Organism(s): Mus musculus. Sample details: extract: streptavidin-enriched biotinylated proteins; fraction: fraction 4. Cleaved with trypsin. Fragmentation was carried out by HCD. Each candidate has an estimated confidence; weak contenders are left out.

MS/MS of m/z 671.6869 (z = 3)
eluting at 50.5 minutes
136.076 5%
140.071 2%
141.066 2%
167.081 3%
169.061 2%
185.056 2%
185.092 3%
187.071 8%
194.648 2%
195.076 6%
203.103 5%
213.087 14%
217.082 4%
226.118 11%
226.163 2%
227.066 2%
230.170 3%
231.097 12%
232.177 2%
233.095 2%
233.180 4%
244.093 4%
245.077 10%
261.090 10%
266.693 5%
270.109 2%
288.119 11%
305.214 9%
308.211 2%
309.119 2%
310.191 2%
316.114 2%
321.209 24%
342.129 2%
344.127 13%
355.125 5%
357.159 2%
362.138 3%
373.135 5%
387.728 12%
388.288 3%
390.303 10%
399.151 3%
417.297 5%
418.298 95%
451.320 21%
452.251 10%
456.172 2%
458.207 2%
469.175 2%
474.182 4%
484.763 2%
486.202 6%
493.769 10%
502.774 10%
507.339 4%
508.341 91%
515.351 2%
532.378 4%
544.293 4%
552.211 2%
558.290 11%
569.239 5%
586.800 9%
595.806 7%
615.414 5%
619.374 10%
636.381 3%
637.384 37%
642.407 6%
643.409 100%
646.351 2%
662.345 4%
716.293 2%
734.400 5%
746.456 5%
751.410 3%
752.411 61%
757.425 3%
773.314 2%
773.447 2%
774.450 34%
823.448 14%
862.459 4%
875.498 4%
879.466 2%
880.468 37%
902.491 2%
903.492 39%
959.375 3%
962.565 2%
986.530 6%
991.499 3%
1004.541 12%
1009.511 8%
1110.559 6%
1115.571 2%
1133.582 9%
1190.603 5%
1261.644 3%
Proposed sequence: [+304.2071]-LPQMETEGADEGK[+304.2071] (99%)
Theoretical neutral mass: 2012.0382 Da | Matched intensity: 79% | Bonds covered: 12 of 12 | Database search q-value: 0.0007 | Taxon: Mus musculus | Precursor neutral mass: 2012.039 Da | Residues the ladder does not order: none
Annotated peaks: 169.06 [int. EG-H2O], 187.07 [int. EG], 203.10 [int. ET-CO], 213.09 [int. ET-H2O], 217.08 [int. DE-CO], 226.12 [int. PQ], 226.16 [y1²⁺], 227.07 [int. DE-H2O], 231.10 [int. ET], 233.10 [int. ME-CO], 244.09 [int. GAD], 245.08 [int. DE], 261.09 [int. ME], 270.11 [int. TEG-H2O], 288.12 [int. TEG], 305.21 [tag ion], 310.19 [y3-H2O²⁺], 316.11 [int. ADE], 344.13 [int. MET-H2O], 357.16 [int. PQM], 362.14 [int. MET], 373.14 [int. EGAD], 390.30 [a1], 418.30 [b1], 451.32 [y1], 486.20 [int. PQME], 508.34 [y2], 515.35 [b2], 615.41 [a3], 619.37 [y3-H2O], 637.38 [y3], 643.41 [b3], 716.29 [int. PQMETE], 734.40 [y4-H2O], 746.46 [a4], 752.41 [y4], 757.43 [b4-NH3], 774.45 [b4], 823.45 [y5], 862.46 [y6-H2O], 875.50 [a5], 880.47 [y6], 903.49 [b5], 986.53 [b6-H2O], 991.50 [y7-H2O], 1004.54 [b6], 1009.51 [y7], 1110.56 [y8], 1115.57 [b7-H2O], 1133.58 [b7], 1190.60 [b8], 1261.64 [b9]